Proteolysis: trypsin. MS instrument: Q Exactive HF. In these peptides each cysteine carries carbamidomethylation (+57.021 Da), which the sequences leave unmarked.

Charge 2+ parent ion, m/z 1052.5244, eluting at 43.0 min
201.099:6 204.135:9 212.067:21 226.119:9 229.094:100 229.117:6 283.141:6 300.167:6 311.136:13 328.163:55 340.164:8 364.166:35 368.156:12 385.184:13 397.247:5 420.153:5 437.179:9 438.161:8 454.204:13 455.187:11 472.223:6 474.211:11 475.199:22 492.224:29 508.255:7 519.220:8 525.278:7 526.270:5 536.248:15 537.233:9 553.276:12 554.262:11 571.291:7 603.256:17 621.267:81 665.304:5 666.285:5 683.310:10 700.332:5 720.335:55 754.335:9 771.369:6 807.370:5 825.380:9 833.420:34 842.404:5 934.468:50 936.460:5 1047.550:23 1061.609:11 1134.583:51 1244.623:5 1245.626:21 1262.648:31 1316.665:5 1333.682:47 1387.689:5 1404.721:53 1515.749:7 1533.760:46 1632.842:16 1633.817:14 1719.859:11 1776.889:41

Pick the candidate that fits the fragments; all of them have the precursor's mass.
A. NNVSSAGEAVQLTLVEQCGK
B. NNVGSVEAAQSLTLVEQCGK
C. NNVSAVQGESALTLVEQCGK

B. Matches (b and y ions) = 11 for A, 24 for B and 11 for C.

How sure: secure
Fragment annotation: a2 201.099 | y2 204.135 | b2-NH3 212.067 | b2 229.094 | int VE 229.117 | a3 300.167 | b3-NH3 311.136 | b3 328.163 | y3 364.166 | b4-NH3 368.156 | b4 385.184 | b5-H2O 454.204 | b5-NH3 455.187 | b5 472.223 | y4-H2O 474.211 | y4-NH3 475.199 | y4 492.224 | b6-H2O 553.276 | b6-NH3 554.262 | b6 571.291 | y5-H2O 603.256 | y5 621.267 | b7-NH3 683.310 | b7 700.332 | y6 720.335 | b8-NH3 754.335 | b8 771.369 | b9-NH3 825.380 | y7 833.420 | b9 842.404 | y8 934.468 | y9 1047.550 | y10 1134.583 | y11-H2O 1244.623 | y11-NH3 1245.626 | y11 1262.648 | y12-NH3 1316.665 | y12 1333.682 | y13-NH3 1387.689 | y13 1404.721 | y14-H2O 1515.749 | y14 1533.760 | y15 1632.842 | y16 1719.859 | y17 1776.889